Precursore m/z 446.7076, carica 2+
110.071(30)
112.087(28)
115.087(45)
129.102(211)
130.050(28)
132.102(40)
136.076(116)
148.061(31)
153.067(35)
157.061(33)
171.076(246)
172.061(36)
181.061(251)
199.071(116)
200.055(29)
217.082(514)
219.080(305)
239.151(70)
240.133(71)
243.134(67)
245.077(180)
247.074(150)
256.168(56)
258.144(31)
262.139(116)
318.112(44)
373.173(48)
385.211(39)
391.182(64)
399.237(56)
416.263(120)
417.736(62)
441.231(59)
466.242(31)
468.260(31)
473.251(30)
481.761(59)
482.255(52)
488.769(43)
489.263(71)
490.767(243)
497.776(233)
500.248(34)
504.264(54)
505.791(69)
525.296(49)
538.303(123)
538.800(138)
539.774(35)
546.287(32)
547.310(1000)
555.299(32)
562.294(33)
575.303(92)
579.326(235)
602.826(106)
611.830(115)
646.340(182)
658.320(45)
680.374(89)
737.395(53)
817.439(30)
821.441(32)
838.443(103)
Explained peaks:
219.080 → a2+
247.074 → b2+
262.139 → y2+
318.112 → b3+
373.173 → y3-H2O+
391.182 → y3+
504.264 → y4+
575.303 → y5+
646.340 → y6+
Interpretation: DMAALEKD
Confidence in the match: firm
Formula: C36H61N9O15S; Theoretical neutral mass: 891.4008 Da; Mass error: -0.2 ppm; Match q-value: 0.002; Neutral mass: 891.401 Da; Order not shown by the fragments: D1-M2, K7-D8
Probable second peptide in the scan: DEVRTGTYRQL, charge 3, m/z 446.57; its peaks: y1+ 132.102, b2+ 245.077, y3+ 416.263, b4+ 500.248, y4+ 579.326, y5+ 680.374, y6+ 737.395, y7+ 838.443

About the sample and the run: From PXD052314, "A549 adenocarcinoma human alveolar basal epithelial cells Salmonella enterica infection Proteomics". Species listed for the study: Escherichia coli and Homo sapiens. Recorded for this sample: strain: A549; material: cells. Digestion: none; peptides measured without protease treatment. Spectra from Orbitrap Exploris 480, fragmentation method HCD.